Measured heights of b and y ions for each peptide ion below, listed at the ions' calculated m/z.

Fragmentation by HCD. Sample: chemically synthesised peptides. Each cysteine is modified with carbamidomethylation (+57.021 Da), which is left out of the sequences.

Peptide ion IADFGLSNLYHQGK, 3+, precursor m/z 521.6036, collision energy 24
147.113 1 y1
185.128 29 b2
204.134 4 y2
235.130 1 y4(2+)
300.155 11 b3
316.661 1 y5(2+)
332.193 5 y3
373.203 1 y6(2+)
430.225 1 y7(2+)
447.224 1 b4
469.252 8 y4
473.741 6 y8(2+)
504.245 3 b5
530.283 5 y9(2+)
558.793 27 y10(2+)
617.329 1 b6
632.315 37 y5
632.328 37 y11(2+)
689.841 100 y12(2+)
704.361 1 b7
708.849 1 b13(2+)
725.360 83 y13(2+)
745.399 3 y6
818.404 2 b8
859.442 4 y7
931.488 1 b9
946.474 11 y8
1059.558 1 y9
1116.580 3 y10
1263.648 1 y11

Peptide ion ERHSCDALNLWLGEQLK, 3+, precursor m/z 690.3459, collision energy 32
147.113 46 y1
212.109 2 b3(2+)
260.197 14 y2
388.255 9 y3
393.153 59 b6(2+)
423.210 5 b3
428.672 72 b7(2+)
485.214 32 b8(2+)
517.298 7 y4
542.235 100 b9(2+)
574.320 77 y5
598.777 41 b10(2+)
687.404 76 y6
691.817 6 b11(2+)
700.383 3 y12(2+)
748.359 9 b12(2+)
785.299 23 b6
856.337 31 b7
873.483 61 y7
969.421 23 b8
986.567 15 y8
1083.464 29 b9
1100.610 15 y9
1196.548 16 b10

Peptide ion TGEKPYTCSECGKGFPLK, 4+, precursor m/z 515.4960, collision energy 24
147.113 22 y1
159.076 23 b2
260.197 3 y2
288.119 3 b3
357.250 9 y3
389.193 6 b7(2+)
428.202 11 y11(3+)
453.747 8 y8(2+)
461.885 8 y12(3+)
518.268 6 y9(2+)
548.590 8 y14(3+)
561.784 41 y10(2+)
591.288 24 y15(3+)
634.303 28 y16(3+)
641.800 43 y11(2+)
653.310 100 y17(3+)
676.330 12 b6
692.323 17 y12(2+)
777.378 7 b7
778.329 5 b14(2+)
822.381 60 y14(2+)
851.864 7 b15(2+)

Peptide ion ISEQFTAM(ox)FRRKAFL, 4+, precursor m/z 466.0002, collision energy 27
132.102 24 y1
201.123 19 b2
330.166 2 b3
385.887 2 y9(3+)
419.569 5 y10(3+)
458.225 11 b4
468.592 7 y11(3+)
511.278 9 y12(3+)
542.808 7 y8(2+)
554.292 4 y13(3+)
577.300 12 b14(3+)
578.326 50 y9(2+)
583.303 30 y14(3+)
628.850 90 y10(2+)
702.384 100 y11(2+)
766.414 84 y12(2+)
830.935 3 y13(2+)

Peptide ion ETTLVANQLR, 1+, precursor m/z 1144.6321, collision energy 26
175.119 90 y1
416.262 13 y3
445.229 21 b4
530.305 13 y4
544.298 23 b5
729.378 19 b7
813.494 20 y7
857.436 23 b8
914.542 10 y8
970.520 25 b9
1015.589 100 y9